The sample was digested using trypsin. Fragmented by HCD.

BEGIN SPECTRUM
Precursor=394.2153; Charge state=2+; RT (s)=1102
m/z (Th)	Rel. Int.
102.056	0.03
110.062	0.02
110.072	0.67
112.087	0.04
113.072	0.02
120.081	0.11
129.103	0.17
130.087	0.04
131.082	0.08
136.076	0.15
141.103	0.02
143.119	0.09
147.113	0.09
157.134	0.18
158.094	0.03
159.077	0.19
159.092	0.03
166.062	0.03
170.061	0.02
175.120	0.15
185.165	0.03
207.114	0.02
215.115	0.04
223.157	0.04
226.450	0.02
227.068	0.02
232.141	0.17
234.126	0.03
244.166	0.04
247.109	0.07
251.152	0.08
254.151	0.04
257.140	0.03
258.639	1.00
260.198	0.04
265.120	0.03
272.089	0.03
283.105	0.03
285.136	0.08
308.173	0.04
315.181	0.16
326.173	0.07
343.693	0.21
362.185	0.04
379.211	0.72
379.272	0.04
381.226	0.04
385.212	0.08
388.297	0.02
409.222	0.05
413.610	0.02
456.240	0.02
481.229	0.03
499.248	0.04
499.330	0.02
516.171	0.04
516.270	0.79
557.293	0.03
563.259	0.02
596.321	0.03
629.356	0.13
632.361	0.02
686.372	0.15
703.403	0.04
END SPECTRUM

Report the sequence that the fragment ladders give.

With a charge of 2+, the precursor at m/z 394.2153 amounts to 786.416 Da as a neutral molecule.

y-ion ladder, read starting at the C-terminus, from H2O plus a proton (19.018):
y1 175.120: +156.102 = R
y2 232.141: +57.021 = G
y3 379.211: +147.070 = F
y4 516.270: +137.059 = H
y5 629.356: +113.086 = L/I
y6 686.372: +57.016 = G
From the last y ion to the intact peptide (MH+): 101.05 = T

b ladder as read from the N-terminus, with a proton (1.007) as the base:
b2 159.077: +158.070 = a gap that may be A + S, or G + T (this step gives no order)
b4 409.222: +250.145 = a gap that may be H + L/I (this step gives no order)
Difference between MH+ less water and the last b ion: 360.19 = residues not identified by this step

The match is the peptide TGLHFGR. Its calculated mass is 786.414 Da. The masses do not tell L from I, so that choice is not read from the ladders.

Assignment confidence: very high
Fragment assignments: 110.072 immonium H, 112.087 immonium R-NH3, 120.081 immonium F, 131.082 a2, 158.094 y1-NH3, 159.077 b2, 175.120 y1, 215.115 y2-NH3, 223.157 int LH-CO, 232.141 y2, 244.166 a3, 251.152 int LH, 254.151 b3-H2O, 257.140 int HF-CO, 258.639 y4(2+), 285.136 int HF, 308.173 int GLH, 315.181 y5(2+), 343.693 y6(2+), 362.185 y3-NH3, 379.211 y3, 381.226 a4, 385.212 prec-H2O(2+), 409.222 b4, 499.248 y4-NH3, 516.270 y4, 629.356 y5, 686.372 y6